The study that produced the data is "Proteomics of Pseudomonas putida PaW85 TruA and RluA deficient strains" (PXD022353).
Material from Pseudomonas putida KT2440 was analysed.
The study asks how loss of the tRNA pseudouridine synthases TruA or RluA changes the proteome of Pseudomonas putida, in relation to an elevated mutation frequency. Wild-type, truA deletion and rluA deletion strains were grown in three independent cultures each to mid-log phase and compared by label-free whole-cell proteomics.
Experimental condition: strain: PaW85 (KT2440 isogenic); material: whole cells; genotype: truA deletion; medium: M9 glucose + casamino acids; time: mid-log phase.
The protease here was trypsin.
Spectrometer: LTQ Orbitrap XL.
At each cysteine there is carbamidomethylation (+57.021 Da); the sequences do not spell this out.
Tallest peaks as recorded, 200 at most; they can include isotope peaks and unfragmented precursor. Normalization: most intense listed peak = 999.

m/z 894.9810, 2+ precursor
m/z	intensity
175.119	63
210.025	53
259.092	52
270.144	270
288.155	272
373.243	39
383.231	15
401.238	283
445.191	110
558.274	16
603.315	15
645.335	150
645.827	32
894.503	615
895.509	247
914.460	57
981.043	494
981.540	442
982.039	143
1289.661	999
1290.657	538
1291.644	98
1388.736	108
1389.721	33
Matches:
1) STVIVPNSQFISQNVR: 90%
PTMs: none; Elemental formula: C78H129N23O25; Matched intensity: 53%; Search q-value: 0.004; Protein match: Membrane protein (PP_0707, Q88PZ1); Species: Pseudomonas putida
Peak assignments:
mz,ion
1289.66,y_11
1290.66,y_11 13C
401.24,b_4
288.16,b_3
270.14,b_3-H2O
645.34,y_11^2+
1388.74,y_12
175.12,y_1
373.24,a_4
603.32,y_5
383.23,b_4-H2O